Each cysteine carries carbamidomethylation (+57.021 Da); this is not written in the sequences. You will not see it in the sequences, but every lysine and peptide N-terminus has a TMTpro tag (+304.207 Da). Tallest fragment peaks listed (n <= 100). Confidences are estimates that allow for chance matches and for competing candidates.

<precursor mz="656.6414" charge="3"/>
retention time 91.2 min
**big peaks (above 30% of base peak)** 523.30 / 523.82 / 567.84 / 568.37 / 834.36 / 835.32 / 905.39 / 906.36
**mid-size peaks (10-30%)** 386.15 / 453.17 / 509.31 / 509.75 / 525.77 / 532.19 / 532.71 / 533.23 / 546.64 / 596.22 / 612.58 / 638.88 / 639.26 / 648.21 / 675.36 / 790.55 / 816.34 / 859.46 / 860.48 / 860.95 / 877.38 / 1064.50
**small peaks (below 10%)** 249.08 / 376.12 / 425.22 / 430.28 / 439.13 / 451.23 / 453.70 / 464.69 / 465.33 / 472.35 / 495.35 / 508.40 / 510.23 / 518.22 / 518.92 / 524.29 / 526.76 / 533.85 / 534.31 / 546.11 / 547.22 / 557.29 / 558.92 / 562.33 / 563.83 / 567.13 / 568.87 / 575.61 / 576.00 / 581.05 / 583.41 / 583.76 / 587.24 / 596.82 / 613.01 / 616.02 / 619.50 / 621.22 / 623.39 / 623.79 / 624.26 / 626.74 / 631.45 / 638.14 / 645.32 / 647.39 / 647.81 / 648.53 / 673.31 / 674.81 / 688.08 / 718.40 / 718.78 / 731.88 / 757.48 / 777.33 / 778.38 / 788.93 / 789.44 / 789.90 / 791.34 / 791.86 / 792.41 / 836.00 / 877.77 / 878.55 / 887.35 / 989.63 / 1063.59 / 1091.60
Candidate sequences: {"AWLDSWAGEDFHTE": "99%"}
Modifications: only the fixed ones | Calculated monoisotopic mass: 1966.9022 Da | Intensity explained: 40% | Backbone bonds with an ion: 11 of 13 | Source protein: Hydrolase, alpha/beta fold family (KY5_6285c, A0A291QIM4) | Protein's organism: Streptomyces formicae | Observed mass: 1966.902 Da | Order not shown by the fragments: A1-W2, T13-E14
Assignments: 249.08 (y2 +TE) | 386.15 (y3 +H) | 533.23 (y4 +F) | 648.21 (y5 +D) | 777.33 (y6 +E) | 834.36 (y7 +G) | 905.39 (y8 +A) | 453.17 (y8(2+)) | 546.64 (y9(2+) +W) | 562.33 (b2 +AW) | 675.36 (b3 +L) | 790.55 (b4 +D) | 877.38 (b5 +S) | 1063.59 (b6 +W) | 567.84 (b7(2+) +A) | 596.22 (b8(2+) +G) | 860.48 (b12(2+)) | 816.34 (y7-H2O) | 859.46 (b5-H2O) | 778.38 (y6+i) | 835.32 (y7+i)

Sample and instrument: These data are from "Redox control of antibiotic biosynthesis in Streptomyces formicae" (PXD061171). The sample was obtained from Streptomyces formicae. Conditions of this sample: material: whole-cell biomass; medium: SFM agar; time: 5 days growth. Digestion: trypsin. Instrument: Orbitrap Eclipse; fragmentation: CID. The fragment scans are low resolution (about ±0.5 m/z).